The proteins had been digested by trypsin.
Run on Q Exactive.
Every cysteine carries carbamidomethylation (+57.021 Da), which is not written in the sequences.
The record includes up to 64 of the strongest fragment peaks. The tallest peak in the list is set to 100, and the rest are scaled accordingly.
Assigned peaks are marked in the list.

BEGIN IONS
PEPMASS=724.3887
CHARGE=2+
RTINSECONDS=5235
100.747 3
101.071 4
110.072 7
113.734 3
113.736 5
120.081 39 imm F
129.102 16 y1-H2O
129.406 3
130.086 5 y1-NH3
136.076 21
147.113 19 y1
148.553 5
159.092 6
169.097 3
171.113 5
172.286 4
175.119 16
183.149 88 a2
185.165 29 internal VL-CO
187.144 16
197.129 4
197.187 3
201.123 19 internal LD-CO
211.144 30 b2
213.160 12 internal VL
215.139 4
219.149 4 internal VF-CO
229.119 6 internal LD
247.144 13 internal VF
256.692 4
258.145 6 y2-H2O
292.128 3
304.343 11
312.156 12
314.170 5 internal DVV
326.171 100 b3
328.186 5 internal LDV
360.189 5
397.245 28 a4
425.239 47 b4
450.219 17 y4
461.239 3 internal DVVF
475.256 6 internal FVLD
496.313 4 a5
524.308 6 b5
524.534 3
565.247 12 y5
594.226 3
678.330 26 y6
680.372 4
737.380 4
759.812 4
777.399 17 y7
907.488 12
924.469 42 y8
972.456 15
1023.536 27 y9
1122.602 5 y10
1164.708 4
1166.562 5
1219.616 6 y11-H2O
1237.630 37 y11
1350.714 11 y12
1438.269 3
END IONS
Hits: {"PLDVVFVLDSSEK": "almost certain, 99%"}
Mods: none | Elemental formula: C66H106N14O22 | Theoretical neutral mass: 1446.7606 Da | Share of listed intensity explained: 77% | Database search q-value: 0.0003 | Precursor neutral mass: 1446.763 Da | Order taken from the database: S10-E12